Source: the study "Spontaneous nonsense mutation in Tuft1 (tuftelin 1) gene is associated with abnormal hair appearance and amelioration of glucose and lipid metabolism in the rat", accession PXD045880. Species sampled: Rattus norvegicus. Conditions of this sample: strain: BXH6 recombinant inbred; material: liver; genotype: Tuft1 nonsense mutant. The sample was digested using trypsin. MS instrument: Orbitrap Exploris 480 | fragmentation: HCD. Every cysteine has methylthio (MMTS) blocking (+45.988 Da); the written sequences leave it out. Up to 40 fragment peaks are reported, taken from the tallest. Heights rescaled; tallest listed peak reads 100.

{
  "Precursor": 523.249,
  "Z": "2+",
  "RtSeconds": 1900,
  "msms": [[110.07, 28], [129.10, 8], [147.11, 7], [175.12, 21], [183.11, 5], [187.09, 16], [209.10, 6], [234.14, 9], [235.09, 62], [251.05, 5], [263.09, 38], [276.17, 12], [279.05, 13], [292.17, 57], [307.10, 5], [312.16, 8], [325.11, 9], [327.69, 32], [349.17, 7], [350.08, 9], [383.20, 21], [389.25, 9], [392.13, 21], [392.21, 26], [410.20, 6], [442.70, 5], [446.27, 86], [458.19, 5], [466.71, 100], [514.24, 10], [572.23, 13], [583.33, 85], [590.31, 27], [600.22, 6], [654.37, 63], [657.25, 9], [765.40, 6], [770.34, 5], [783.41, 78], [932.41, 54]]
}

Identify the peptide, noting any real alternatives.
LCEAHGITR
Estimated confidence: high

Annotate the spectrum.
466.71: y_8^2 | 446.27: y_4 | 583.33: y_5 | 783.41: y_7 | 654.37: y_6 | 235.09: a_2 | 292.17: y_5^2 | 932.41: y_8 | 263.09: b_2 | 327.69: y_6^2 | 110.07: immonium H | 392.21: y_7^2 | 392.13: b_3 | 175.12: y_1 | 383.20: y_7-H2O^2 | 572.23: a_5 | 279.05: internal CE | 276.17: y_2 | 514.24: parent-H2O^2 | 389.25: y_3 | 657.25: b_6 | 350.08: internal CEA | 600.22: b_5 | 209.10: internal AH | 765.40: y_7-H2O | 770.34: b_7 | 251.05: internal CE-CO | 458.19: y_8-NH3^2

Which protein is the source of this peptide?
Major urinary protein (P02761), residues 156 to 164; the same sequence is also encoded elsewhere (other genes: 9).

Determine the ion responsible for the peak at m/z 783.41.
That's y_7 at m/z 783.41, in other words the last 7 residues (EAHGITR), charge 1+.

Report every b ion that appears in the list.
b2, b3, b5, b6 and b7.

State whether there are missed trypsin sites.
No missed sites.